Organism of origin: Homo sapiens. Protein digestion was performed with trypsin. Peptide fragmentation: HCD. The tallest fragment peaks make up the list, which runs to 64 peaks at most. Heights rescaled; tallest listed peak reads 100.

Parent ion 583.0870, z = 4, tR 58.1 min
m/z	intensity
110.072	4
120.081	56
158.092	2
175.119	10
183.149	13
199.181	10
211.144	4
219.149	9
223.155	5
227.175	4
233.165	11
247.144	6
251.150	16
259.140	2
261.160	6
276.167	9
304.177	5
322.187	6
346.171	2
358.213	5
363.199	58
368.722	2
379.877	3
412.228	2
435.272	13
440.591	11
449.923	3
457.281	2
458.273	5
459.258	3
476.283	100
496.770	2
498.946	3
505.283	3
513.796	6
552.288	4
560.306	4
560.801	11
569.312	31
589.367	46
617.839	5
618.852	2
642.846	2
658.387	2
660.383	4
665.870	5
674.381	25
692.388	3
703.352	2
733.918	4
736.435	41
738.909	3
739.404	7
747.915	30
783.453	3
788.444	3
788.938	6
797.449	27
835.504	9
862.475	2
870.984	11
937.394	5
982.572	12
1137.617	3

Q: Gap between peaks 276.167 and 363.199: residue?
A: Difference 87.032, in line with serine (S) (residue mass 87.032).

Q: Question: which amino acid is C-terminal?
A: Arginine, written R.

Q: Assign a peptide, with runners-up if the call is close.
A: HLAIKNFGQQPIFVFLLSTR, probability 0.99

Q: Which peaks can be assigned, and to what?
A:
mz,ion
110.072,imm. H
120.081,imm. F
158.092,y1-NH3
175.119,y1
183.149,int. PI-CO
199.181,int. LL-CO
211.144,int. PI
219.149,int. FV-CO
223.155,a2
227.175,int. LL
233.165,int. IF-CO
247.144,int. FV
251.150,b2
259.140,y2-NH3
261.160,int. IF
276.167,y2
304.177,b3-H2O
322.187,b3
346.171,y3-NH3
358.213,int. PIF
363.199,y3
368.722,y6^2
379.877,b10^3
412.228,b11^3
435.272,b4
449.923,b12^3
457.281,int. PIFV
458.273,y4-H2O
459.258,y4-NH3
476.283,y4
496.770,b9-NH3^2
498.946,b13^3
505.283,b9^2
560.306,b10-H2O^2
560.801,b10-NH3^2
569.312,b10^2
589.367,y5
617.839,b11^2
660.383,b6-NH3
665.870,b12-NH3^2
674.381,b12^2
736.435,y6
738.909,b13-H2O^2
739.404,b13-NH3^2
747.915,b13^2
788.444,b14-H2O^2
788.938,b14-NH3^2
797.449,b14^2
835.504,y7
862.475,b15-NH3^2
870.984,b15^2
982.572,y8
1137.617,b10

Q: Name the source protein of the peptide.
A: Chromodomain-helicase-DNA-binding protein 1-like (CHD1L, Q86WJ1), residues 403 to 422.

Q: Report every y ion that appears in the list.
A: y1, y2, y3, y4, y5, y6, y7 and y8.

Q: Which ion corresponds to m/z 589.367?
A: m/z 589.367 is labelled y5, which refers to the last 5 residues (LLSTR), charge 1+.

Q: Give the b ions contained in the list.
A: b2, b3, b4, b9, b10, b11, b12, b13, b14 and b15.